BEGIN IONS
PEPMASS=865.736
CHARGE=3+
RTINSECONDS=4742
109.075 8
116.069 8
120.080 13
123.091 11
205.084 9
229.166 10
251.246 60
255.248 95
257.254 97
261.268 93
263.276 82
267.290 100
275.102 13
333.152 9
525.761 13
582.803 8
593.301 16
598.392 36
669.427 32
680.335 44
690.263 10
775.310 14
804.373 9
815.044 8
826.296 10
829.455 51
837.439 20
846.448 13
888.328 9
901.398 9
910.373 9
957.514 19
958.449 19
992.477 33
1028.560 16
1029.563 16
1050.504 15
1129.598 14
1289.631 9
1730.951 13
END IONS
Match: (+304.21)-QC(+57.02)SPSQGPC(+57.02)C(+57.02)TAQC(+57.02)AFK(+304.21)
Assignment confidence: high
Molecular formula: C94[13C]14H173N27[15N]4O34S4 | Backbone bonds with an ion: 10 of 16 | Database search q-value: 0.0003 | Residues the ladder does not order: Q1-C2, P4-Q6, G7-C9, F16-K17
Peak labels: 598.392 is y2 +FK(+304.21); 669.427 is y3 +A; 829.455 is y4 +C(+57.02); 957.514 is y5 +Q; 1028.560 is y6 +A; 1129.598 is y7 +T; 1289.631 is y8 +C(+57.02); 958.449 is y14++; 593.301 is b2 +(+304.21)-QC(+57.02); 680.335 is b3 +S; 992.477 is b6 +PSQ; 901.398 is y13-NH3++; 120.080 is immonium F; 1029.563 is y6 isotope

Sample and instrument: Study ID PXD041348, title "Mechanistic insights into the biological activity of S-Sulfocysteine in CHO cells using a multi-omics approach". Origin (species): Cricetulus griseus. Recorded for this sample: run type: fraction series; strain: CHO-K1 GS; material: cells; extract: tryptic peptides, high pH reversed-phase fraction; fraction: fraction 3. The enzyme used for digestion was trypsin. The instrument in this experiment was timsTOF Pro.